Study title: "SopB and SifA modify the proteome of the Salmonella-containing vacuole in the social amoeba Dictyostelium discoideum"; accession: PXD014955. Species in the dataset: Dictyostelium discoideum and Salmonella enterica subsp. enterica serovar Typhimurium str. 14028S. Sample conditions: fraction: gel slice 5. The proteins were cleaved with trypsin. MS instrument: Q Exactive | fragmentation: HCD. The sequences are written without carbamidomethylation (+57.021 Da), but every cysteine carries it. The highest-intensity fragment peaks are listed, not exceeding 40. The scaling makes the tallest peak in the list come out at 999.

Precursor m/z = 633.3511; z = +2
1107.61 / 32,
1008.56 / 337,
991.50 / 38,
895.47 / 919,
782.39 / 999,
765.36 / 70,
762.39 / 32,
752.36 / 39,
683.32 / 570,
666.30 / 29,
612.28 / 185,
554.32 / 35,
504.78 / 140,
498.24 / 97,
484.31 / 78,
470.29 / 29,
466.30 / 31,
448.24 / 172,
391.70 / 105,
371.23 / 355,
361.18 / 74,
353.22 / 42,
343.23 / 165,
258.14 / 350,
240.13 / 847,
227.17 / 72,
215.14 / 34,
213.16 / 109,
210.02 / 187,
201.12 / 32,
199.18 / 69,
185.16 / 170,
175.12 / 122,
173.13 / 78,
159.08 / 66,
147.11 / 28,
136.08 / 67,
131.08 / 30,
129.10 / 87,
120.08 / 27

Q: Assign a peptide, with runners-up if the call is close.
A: GTVIIVANHGER
Assignment confidence: 99%

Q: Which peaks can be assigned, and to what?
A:
ion	m/z
y(1)+	175.12
y(3)+	361.18
y(4)+	498.24
y(5)+	612.28
y(6)+	683.32
y(7)+	782.39
y(7)++	391.70
y(8)+	895.47
y(8)++	448.24
y(9)+	1008.56
y(9)++	504.78
y(10)++	554.32
b(2)+	159.08
b(3)+	258.14
b(4)+	371.23
b(5)+	484.31
y(6)-NH3+	666.30
y(7)-NH3+	765.36
b(3)-H2O+	240.13
b(4)-H2O+	353.22
b(5)-H2O+	466.30
a(2)+	131.08
a(4)+	343.23
int. TV-CO	173.13
int. VI-CO	185.16
int. II-CO	199.18
int. TV	201.12
int. VI	213.16
int. II	227.17

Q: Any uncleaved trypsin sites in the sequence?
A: It has none.

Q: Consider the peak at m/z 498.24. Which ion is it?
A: m/z 498.24 is y(4)+: the last 4 residues (HGER), charge 1+.

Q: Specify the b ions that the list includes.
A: b2, b3, b4 and b5.

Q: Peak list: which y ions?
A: y1, y3, y4, y5, y6, y7, y8, y9 and y10.